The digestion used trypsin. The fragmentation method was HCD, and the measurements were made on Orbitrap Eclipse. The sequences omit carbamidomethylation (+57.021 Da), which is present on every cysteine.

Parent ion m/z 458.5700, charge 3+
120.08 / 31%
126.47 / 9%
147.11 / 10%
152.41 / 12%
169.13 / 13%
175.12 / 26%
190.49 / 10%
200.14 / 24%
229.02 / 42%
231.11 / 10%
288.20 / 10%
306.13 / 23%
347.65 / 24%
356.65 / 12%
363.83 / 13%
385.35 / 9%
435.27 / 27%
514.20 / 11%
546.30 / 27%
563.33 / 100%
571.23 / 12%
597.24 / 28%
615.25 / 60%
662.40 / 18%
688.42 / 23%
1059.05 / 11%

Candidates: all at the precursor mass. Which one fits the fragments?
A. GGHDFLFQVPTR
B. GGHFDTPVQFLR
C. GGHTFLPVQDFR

Answer: B

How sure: 0.99
Fragment assignments: 120.08 immonium F; 175.12 y_1; 288.20 y_2; 347.65 b_7-18^2+; 356.65 b_7^2+; 435.27 y_3; 514.20 b_5; 546.30 y_4-17; 563.33 y_4; 597.24 b_6-18; 615.25 b_6; 662.40 y_5